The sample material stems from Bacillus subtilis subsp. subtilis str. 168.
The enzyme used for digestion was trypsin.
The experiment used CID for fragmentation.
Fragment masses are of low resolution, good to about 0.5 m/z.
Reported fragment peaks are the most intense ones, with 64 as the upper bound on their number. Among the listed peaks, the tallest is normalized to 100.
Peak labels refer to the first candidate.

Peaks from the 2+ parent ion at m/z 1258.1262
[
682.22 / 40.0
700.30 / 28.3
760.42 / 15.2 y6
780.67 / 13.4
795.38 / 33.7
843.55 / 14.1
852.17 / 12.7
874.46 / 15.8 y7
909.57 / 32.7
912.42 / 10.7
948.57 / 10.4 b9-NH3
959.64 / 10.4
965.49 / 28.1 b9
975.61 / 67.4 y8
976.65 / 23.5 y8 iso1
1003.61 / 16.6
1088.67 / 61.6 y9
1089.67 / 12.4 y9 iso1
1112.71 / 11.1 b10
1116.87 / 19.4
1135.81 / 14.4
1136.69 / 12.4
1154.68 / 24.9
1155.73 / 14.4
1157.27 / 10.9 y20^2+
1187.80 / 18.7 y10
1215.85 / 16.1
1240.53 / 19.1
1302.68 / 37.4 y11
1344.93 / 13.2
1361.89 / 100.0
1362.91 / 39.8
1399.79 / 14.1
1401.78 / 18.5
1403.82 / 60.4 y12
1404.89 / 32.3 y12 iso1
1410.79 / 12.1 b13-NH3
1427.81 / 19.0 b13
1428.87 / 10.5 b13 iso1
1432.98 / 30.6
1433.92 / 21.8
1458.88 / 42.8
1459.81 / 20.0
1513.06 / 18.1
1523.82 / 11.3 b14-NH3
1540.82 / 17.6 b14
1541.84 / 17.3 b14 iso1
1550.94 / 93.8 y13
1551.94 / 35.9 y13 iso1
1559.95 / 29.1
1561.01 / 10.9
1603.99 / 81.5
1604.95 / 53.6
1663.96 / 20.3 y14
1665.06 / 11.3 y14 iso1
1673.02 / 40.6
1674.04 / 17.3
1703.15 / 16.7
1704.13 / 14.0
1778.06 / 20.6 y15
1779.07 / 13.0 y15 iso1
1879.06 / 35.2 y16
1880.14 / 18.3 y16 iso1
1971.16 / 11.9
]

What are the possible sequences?
1. DSFGMVTNLFTDVITNEELLEK	good

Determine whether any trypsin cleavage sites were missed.
None.

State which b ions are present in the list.
b9, b10, b13 and b14.